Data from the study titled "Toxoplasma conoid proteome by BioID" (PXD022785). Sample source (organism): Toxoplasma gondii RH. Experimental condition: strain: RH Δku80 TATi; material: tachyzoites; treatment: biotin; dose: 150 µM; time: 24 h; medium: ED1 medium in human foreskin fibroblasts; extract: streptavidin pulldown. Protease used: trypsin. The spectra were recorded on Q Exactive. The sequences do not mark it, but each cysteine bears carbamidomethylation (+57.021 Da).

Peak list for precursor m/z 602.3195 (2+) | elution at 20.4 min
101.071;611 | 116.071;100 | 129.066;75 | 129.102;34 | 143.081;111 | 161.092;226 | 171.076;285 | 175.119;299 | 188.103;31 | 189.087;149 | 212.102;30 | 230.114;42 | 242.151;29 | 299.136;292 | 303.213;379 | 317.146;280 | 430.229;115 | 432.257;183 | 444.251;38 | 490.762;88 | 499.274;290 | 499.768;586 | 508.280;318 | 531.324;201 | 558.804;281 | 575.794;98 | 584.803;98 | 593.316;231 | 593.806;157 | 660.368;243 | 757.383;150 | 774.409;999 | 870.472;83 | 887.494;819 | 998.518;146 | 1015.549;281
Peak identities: y6+ at 774.409; y7+ at 887.494; Imm-Q at 101.071; y8-NH3++ at 499.768; y2+ at 303.213; y8++ at 508.280; y1+ at 175.119; b3-H2O+ at 299.136; y8-H2O++ at 499.274; b2-H2O+ at 171.076; y9++ at 558.804; y8+ at 1015.549; b3+ at 317.146; y5+ at 660.368; precursor-H2O++ at 593.316; a2+ at 161.092; y4+ at 531.324; y3+ at 432.257; precursor-NH3++ at 593.806; y6-NH3+ at 757.383; b2+ at 189.087; y8-NH3+ at 998.518; b4+ at 430.229; y7-NH3+ at 870.472; internal TQ at 230.114; y7++ at 444.251; internal TQ-H2O at 212.102; internal QL at 242.151
Rank 1: STQLNEVEKR (99%)
Error: -0.9 ppm | Bond coverage: 9 of 9 | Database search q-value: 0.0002 | Protein's organism: Toxoplasma gondii | Neutral mass: 1202.624 Da